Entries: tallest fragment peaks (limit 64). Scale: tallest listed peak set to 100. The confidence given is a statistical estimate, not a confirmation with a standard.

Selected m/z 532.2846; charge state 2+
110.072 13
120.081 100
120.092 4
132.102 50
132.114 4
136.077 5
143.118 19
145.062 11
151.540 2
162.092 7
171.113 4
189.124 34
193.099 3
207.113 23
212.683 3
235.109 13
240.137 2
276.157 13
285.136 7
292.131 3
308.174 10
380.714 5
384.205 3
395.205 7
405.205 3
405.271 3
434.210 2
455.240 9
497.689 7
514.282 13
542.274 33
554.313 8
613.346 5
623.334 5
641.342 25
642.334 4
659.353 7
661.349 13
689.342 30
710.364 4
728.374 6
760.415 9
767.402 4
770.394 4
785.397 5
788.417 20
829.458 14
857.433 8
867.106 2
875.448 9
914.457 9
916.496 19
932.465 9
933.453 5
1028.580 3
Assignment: FSGLHFVSGL [very strong, 99%]
Molecular formula: C51H74N12O13 | Calculated monoisotopic mass: 1062.5498 Da | Error: +4.5 ppm | Intensity explained: 81% | From protein: 5-methyltetrahydrofolate--homocysteine methyltransferase (SAMN02745219_03408, A0A1M6MDR5) | Neutral mass: 1062.555 Da
Interpreted peaks:
mz,ion
132.102,y1
189.124,y2
276.157,y3
659.353,y6
829.458,y8
916.496,y9
235.109,b2
292.131,b3
542.274,b5
689.342,b6
788.417,b7
875.448,b8
932.465,b9
171.113,y2-H2O
641.342,y6-H2O
770.394,b7-H2O
857.433,b8-H2O
914.457,b9-H2O
207.113,a2
514.282,a5
661.349,a6
760.415,a7
145.062,internal SG
285.136,internal HF
308.174,internal GLH
384.205,internal HFV
395.205,internal SGLH
455.240,internal GLHF
110.072,imm H
120.081,imm F

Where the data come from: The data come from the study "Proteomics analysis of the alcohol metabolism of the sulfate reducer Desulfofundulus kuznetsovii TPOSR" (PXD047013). Taxon: Desulfofundulus sp. TPOSR. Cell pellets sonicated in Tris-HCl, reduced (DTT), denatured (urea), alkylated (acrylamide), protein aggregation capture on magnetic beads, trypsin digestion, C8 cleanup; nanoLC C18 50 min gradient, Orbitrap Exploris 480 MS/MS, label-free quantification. Sample details: strain: TPOSR (DSM 110707); genome: GCF_011393055.1; material: cells; treatment: lactate (20 mM) as electron donor; time: mid-exponential phase. Digestion: trypsin. Which instrument and fragmentation? Orbitrap Exploris 480 and HCD.